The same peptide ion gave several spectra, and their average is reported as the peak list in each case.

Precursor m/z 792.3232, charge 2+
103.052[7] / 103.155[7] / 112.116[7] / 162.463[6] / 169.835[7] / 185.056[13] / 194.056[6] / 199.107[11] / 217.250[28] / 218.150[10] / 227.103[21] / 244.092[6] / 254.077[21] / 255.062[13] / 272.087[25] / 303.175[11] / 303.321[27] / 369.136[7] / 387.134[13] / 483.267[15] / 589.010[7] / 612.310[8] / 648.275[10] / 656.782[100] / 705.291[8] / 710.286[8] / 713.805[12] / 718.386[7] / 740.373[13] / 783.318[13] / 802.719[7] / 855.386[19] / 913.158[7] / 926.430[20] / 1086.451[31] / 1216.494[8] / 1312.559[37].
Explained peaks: 218.150 is y2 +AK, 483.267 is y4 +HQ, 612.310 is y5 +E, 740.373 is y6 +Q, 855.386 is y7 +D, 926.430 is y8 +A, 1086.451 is y9 +C(+57.02), 1312.559 is y11 +PE, 656.782 is y11 2+, 713.805 is y12 2+ +N, 272.087 is b2 +(+42.01)-DN, 369.136 is b3 +P, 648.275 is y11-NH3 2+, 705.291 is y12-NH3 2+, 254.077 is b2-H2O, 255.062 is b2-NH3, 244.092 is a2, 783.318 is parent-H2O 2+, 199.107 is internal-PE-CO, 227.103 is internal-PE, 387.134 is internal-PEC(+57.02)
Interpretation: (+42.01)-DNPEC(+57.02)ADQEHQAK
Confidence: very strong
Calculated monoisotopic mass: 1582.6318 Da | Matched intensity: 72% | Bonds covered: 10 of 12 | Organism: Escherichia coli | Residues the ladder does not order: H10-Q11, A12-K13

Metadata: The sample is from Escherichia coli. The method of fragmentation was HCD.